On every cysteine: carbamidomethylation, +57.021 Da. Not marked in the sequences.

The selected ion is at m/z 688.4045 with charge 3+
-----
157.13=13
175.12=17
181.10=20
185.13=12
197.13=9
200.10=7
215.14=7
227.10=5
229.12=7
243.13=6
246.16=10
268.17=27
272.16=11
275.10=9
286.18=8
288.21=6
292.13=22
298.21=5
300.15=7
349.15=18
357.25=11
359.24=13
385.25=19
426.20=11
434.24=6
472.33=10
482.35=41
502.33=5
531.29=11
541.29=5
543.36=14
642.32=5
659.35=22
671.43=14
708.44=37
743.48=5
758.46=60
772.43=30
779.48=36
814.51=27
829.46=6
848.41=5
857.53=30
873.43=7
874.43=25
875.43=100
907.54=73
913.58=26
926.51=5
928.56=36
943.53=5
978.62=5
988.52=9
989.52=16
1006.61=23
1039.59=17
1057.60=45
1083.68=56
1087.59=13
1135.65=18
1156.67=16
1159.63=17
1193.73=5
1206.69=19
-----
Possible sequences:
- RIIVPEAQVEAVSQALIAR	99%
Measured neutral mass: 2062.192 Da; Order taken from the database: R1-V4, P5-E6
Ions assigned:
- y1, 175.12
- y2, 246.16
- y3, 359.24
- y4, 472.33
- y5, 543.36
- y6, 671.43
- y7, 758.46
- y8, 857.53
- y9, 928.56
- y10, 1057.60
- y11, 1156.67
- b4, 482.35
- b6, 708.44
- b7, 779.48
- b8, 907.54
- b9, 1006.61
- b10, 1135.65
- b11, 1206.69
- y10-H2O, 1039.59
- int(AL-CO), 157.13
- int(AL), 185.13
- int(VP), 197.13
- int(AQ), 200.10
- int(PE), 227.10
- int(VE), 229.12
- int(ALI), 298.21
- int(VEA), 300.15
- int(PEAQ), 426.20

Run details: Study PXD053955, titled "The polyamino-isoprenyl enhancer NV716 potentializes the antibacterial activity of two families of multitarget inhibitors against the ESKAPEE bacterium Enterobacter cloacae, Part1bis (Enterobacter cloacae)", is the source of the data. Taxonomy: Enterobacter cloacae. Digestion enzyme: trypsin. Source instrument: Q Exactive Plus. Processing: isotope clusters collapsed and converted to charge 1; other peaks left as measured.